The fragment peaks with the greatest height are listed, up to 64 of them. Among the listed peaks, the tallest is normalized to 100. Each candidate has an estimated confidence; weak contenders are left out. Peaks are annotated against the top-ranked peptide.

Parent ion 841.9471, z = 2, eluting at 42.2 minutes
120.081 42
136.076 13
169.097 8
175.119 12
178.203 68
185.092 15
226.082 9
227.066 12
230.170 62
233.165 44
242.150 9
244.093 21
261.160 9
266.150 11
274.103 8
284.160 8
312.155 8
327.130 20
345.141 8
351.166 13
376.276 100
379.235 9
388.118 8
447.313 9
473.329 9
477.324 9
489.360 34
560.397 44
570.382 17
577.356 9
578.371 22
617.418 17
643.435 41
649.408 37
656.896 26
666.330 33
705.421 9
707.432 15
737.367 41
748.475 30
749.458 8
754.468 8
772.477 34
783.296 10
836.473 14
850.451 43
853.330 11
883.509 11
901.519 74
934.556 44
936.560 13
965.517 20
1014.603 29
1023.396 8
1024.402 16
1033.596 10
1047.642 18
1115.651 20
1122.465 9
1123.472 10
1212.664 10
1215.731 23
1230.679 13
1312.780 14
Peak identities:
ion	m/z
imm(F)	120.081
tag ion	230.170
a2	233.165
b2	261.160
int. QDT-H2O	327.130
int. QDT	345.141
y1	376.276
y2	489.360
y3	560.397
y4-CH4SO	643.435
y4	707.432
y5-CH4SO	772.477
y5	836.473
y6-CH4SO	901.519
y6	965.517
y7-CH4SO	1014.603
y8-CH4SO	1115.651
y9-CH4SO	1230.679
Interpretation: FLQDTIEEM(ox)ALK(tmt) - very high, 99%
Modified residues: oxidation on M9 and a TMT 6/10/11-plex tag on K12
Error: -0.2 ppm
Intensity explained: 45%
Bond coverage: 7 of 11
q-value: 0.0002
Species: Mus musculus
Observed mass: 1681.880 Da

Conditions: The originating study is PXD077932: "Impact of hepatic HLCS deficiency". Species: Mus musculus. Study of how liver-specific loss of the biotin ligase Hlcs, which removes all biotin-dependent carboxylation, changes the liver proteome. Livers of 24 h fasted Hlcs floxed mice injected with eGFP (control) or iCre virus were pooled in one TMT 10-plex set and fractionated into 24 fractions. Experimental condition: run type: fraction series; material: liver; genotype: Hlcs floxed; time: 24 h fasted; tmt mix: eGFP-injected control and iCre-injected Hlcs liver knockout; fraction: 1. Proteins were proteolysed with trypsin. The fragmentation method was HCD, and the measurements were made on Orbitrap Fusion Lumos.